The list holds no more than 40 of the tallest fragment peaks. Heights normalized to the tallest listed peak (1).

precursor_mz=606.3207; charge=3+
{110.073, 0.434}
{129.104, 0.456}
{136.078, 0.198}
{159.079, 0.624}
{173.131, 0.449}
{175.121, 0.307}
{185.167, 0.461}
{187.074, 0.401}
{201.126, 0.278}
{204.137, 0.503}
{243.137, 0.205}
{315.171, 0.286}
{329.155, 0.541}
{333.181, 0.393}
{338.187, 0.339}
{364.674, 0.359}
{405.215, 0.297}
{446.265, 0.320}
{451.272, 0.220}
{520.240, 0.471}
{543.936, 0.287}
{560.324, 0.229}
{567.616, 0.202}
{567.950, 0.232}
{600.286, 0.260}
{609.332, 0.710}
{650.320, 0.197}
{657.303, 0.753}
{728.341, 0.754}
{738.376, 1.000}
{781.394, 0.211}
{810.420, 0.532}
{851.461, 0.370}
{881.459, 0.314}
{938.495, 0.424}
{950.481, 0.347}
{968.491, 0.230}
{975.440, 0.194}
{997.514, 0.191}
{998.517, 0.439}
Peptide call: AALTGDKLEN(deam)GWGSQIR
Estimated probability: 25%
Precursor neutral mass: 1815.940 Da
Fragment matches:
| m/z | ion |
|---|---|
| 175.121 | y1 +R |
| 560.324 | y5 |
| 781.394 | y14++ |
| 881.459 | b9-H2O |

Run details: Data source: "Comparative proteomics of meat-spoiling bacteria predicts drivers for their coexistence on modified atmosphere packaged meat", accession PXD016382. Experimental condition: material: bacterial cells; medium: meat simulation medium; time: exponential growth phase. Cleaved with trypsin. Fragment spectra were generated by HCD and measured on Q Exactive HF-X.